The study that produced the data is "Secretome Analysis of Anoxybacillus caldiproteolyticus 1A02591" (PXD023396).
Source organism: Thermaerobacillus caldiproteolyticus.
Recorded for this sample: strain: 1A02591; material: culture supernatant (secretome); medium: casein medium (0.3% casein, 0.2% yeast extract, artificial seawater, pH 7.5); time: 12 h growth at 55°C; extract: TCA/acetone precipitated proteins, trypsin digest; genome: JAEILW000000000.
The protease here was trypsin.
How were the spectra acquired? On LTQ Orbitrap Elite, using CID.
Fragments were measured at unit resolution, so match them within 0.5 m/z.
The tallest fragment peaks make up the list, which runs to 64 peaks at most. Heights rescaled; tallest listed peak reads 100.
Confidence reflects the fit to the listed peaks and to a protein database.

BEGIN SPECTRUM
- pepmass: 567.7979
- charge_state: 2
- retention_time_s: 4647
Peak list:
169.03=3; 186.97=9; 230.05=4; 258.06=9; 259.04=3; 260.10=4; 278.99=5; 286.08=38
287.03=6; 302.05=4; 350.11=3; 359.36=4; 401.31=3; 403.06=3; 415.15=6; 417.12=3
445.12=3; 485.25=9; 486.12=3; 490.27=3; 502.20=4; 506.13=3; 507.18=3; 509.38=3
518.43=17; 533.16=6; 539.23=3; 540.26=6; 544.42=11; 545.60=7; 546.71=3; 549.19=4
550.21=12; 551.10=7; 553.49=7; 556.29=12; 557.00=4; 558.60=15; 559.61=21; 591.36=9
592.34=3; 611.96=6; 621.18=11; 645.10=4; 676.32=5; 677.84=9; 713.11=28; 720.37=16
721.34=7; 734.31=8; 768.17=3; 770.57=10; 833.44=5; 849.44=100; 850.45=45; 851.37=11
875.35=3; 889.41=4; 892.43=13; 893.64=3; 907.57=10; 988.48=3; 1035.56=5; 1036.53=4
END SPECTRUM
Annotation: {"y2": 260.10, "y3": 359.36, "y4": 490.27, "y5": 591.36, "y6": 720.37, "y7": 849.44, "y8": 1035.56, "y8++": 518.43, "b2": 286.08, "b3": 415.15, "b7": 875.35, "b8": 988.48, "a2": 258.06, "precursor-H2O++": 558.60, "precursor-NH3++": 559.61, "y5 isotope": 592.34, "y6 isotope": 721.34, "y7 isotope": 850.45, "y8 isotope": 1036.53}
Candidates:
1. VWEETMVLK, 99%
Modified residues: none
Precursor error: +1.9 ppm
Explained intensity: 53%
Backbone bonds with an ion: 8 of 8
Protein match: Nucleoside triphosphate/diphosphate phosphatase (HNR31_003343, A0A7V9Z9N0)
Position in protein: 25-33
Taxon: Thermaerobacillus caldiproteolyticus